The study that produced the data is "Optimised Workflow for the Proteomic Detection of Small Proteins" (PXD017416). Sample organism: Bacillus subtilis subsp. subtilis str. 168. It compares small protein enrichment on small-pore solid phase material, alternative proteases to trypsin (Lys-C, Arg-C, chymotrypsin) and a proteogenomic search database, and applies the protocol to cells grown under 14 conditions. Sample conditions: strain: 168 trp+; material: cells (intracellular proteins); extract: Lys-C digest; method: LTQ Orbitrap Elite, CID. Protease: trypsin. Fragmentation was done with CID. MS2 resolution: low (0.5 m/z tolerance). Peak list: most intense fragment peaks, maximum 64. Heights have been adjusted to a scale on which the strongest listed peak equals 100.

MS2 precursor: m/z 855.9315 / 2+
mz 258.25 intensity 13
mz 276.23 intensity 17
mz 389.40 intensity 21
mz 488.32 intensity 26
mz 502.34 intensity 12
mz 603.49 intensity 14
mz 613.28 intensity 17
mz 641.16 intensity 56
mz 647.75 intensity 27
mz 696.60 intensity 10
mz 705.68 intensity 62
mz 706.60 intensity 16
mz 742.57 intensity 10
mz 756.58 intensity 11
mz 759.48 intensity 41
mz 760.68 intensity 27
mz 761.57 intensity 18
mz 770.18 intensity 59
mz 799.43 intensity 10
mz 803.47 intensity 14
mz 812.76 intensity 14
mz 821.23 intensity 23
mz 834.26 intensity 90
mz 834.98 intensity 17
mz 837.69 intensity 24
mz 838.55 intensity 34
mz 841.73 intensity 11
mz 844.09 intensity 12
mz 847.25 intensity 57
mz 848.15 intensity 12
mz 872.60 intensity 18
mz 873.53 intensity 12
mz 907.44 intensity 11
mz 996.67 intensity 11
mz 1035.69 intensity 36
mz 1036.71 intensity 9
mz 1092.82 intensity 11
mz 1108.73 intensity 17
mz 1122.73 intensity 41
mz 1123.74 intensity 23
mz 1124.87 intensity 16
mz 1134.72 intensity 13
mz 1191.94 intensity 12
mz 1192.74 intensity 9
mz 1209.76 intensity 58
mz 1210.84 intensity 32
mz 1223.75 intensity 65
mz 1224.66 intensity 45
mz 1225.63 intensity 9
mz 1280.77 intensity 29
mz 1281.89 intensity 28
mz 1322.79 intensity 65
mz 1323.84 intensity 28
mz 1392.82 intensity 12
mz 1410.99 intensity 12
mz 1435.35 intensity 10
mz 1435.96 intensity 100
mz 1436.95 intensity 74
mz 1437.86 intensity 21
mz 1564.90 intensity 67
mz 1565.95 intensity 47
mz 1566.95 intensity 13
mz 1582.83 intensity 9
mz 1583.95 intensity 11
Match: TAEEASSYIRDVIQ[Deamidated]K - 98%
Mods: deamidation on Q14
Calculated mass: 1709.8472 Da
Share of listed intensity explained: 69%
Bond coverage: 13 of 14
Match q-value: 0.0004
From protein: Lactate utilization protein B (lutB, O07021)
Residues: 89-103
Neutral mass: 1709.848 Da
Fragment annotation: 258.25 y2-H2O | 276.23 y2 | 389.40 y3 | 488.32 y4 | 502.34 b5 | 603.49 y5 | 641.16 y11²⁺ | 696.60 y12-H2O²⁺ | 705.68 y12²⁺ | 742.57 y6-NH3 | 759.48 y6 | 770.18 y13²⁺ | 847.25 prec-H2O²⁺ | 872.60 y7 | 873.53 y7 iso1 | 1035.69 y8 | 1036.71 y8 iso1 | 1108.73 b10 | 1122.73 y9 | 1123.74 y9 iso1 | 1209.76 y10 | 1210.84 y10 iso1 | 1223.75 b11 | 1224.66 b11 iso1 | 1280.77 y11 | 1281.89 y11 iso1 | 1322.79 b12 | 1323.84 b12 iso1 | 1392.82 y12-NH3 | 1435.96 b13 | 1436.95 b13 iso1 | 1564.90 b14 | 1565.95 b14 iso1